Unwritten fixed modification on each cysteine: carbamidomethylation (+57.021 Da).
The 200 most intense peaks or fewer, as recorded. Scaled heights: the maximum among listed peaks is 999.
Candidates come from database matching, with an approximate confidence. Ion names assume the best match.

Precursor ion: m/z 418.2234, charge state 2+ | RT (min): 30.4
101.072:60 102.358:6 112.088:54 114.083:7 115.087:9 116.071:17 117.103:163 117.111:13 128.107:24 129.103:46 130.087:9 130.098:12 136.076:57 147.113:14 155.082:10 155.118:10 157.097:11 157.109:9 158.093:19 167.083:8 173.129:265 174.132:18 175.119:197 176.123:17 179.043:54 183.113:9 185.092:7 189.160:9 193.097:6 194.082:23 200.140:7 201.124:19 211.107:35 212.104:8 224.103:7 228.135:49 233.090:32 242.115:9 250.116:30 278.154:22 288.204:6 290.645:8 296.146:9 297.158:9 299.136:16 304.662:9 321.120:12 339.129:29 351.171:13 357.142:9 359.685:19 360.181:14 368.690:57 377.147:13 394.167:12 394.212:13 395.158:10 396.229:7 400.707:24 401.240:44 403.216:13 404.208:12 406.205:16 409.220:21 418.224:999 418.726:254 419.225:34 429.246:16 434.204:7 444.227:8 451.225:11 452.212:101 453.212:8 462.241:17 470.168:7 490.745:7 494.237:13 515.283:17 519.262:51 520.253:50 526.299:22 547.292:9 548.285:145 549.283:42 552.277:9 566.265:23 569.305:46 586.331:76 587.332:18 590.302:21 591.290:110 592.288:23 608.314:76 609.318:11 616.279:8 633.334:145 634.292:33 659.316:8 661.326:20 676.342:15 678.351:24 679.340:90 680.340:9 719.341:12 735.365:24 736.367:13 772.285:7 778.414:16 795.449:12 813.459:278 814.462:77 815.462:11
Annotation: [(418.224, "p(2+)"), (418.726, "p(2+) 13C"), (175.119, "y1"), (633.334, "a6"), (591.290, "y5-NH3"), (608.314, "y5"), (101.072, "imm. Q"), (112.088, "imm. R-NH3"), (228.135, "b2"), (211.107, "b2-NH3"), (419.225, "p(2+) 13C2"), (592.288, "y5-NH3 13C"), (590.302, "b5"), (409.220, "p-H2O(2+)"), (661.326, "b6"), (158.093, "y1-NH3"), (462.241, "b4"), (176.123, "y1 13C"), (609.318, "y5 13C"), (296.146, "y5-NH3(2+)"), (304.662, "y5(2+)"), (157.109, "y1-H2O"), (297.158, "b3-H2O"), (444.227, "b4-H2O"), (200.140, "a2")]
Suggested sequence: INSFQAR 60%
Observed mass: 834.432 Da

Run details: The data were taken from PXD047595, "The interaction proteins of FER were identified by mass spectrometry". This sample is of Arabidopsis thaliana origin. Proteolytic enzyme: trypsin. The instrument was Q Exactive Plus, and the fragmentation method was HCD.